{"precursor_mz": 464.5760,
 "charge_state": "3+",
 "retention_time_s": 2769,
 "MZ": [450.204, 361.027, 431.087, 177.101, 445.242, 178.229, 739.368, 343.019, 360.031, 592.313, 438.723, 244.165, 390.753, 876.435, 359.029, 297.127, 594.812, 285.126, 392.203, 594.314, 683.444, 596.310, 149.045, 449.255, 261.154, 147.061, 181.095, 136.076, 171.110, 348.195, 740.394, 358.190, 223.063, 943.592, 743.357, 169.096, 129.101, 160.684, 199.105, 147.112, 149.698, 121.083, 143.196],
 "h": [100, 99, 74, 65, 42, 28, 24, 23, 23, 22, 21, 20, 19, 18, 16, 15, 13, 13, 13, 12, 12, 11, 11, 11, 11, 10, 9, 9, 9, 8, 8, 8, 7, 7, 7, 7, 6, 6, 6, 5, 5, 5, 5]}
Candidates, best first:
1. GFPTIHFFPSGGK: 0.99
Mods: none
Calculated monoisotopic mass: 1390.7034 Da
Precursor error: +2.0 ppm
Matched intensity: 29%
From protein: Uncharacterized protein (I4F81_004157, A0ACC3BU52)
Position in protein: 440-452
Precursor neutral mass: 1390.706 Da
Matched peaks: y1-H2O 129.101; y1 147.112; a2 177.101; y3 261.154; y4 348.195; y8^2+ 438.723; y5 445.242; y6 592.313; y11^2+ 594.314; y11^2+ M+1 594.812; y7 739.368; y8 876.435

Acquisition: Sampled organism(s): Pyropia haitanensis. Experimental condition: material: thalli; treatment: hydrated (control). Peptides were produced with trypsin as the protease. Note that the data were acquired on Orbitrap Fusion Lumos with HCD fragmentation.